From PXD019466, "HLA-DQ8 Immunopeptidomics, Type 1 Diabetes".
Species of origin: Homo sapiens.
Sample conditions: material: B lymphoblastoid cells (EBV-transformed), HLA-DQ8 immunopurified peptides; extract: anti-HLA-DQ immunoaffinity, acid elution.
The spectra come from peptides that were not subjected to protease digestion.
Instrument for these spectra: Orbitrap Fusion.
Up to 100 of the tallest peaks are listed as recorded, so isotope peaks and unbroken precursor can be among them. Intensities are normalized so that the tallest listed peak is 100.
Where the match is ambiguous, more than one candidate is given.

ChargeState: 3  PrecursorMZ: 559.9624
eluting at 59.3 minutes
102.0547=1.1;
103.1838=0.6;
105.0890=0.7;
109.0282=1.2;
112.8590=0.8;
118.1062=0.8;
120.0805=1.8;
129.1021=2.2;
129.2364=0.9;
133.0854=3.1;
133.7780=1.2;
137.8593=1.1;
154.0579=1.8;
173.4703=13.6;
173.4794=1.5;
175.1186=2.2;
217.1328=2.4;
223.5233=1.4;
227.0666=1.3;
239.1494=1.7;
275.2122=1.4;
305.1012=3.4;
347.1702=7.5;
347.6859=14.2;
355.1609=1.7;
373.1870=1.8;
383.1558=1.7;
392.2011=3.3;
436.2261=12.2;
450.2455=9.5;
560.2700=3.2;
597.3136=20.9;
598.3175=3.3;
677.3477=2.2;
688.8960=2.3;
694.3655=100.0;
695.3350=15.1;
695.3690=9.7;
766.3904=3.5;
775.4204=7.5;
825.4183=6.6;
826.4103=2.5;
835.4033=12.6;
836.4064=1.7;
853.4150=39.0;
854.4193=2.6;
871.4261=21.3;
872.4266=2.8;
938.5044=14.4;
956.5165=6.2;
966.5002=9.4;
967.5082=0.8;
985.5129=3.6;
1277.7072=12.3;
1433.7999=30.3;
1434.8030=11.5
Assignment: EDGVVRGASIPFQFR - 0.99
Chemical formula: C75H116N22O22
Error: +1.1 ppm
Bonds covered: 8 of 14
Source protein: Calcium-binding and coiled-coil domain-containing protein 2 (CALCOCO2, Q13137)
Protein's organism: Homo sapiens
Precursor neutral mass: 1676.865 Da
Order taken from the database: E1-D2, V5-S9, Q13-F14
Peak annotations: a1 at 102.0547; imm. F at 120.0805; y1 at 175.1186; b2-H2O at 227.0666; y5²⁺ at 347.6859; internal-PFQ at 373.1870; b4-H2O at 383.1558; y3 at 450.2455; y4 at 597.3136; y4 13C at 598.3175; y12²⁺ at 688.8960; y5 at 694.3655; y5 13C at 695.3690; b8-H2O at 766.3904; b9-H2O at 853.4150; b9-H2O 13C at 854.4193; b9 at 871.4261; b9 13C at 872.4266; b10-H2O at 966.5002; b10-H2O 13C at 967.5082; y11 at 1277.7072; y13 at 1433.7999; y13 13C at 1434.8030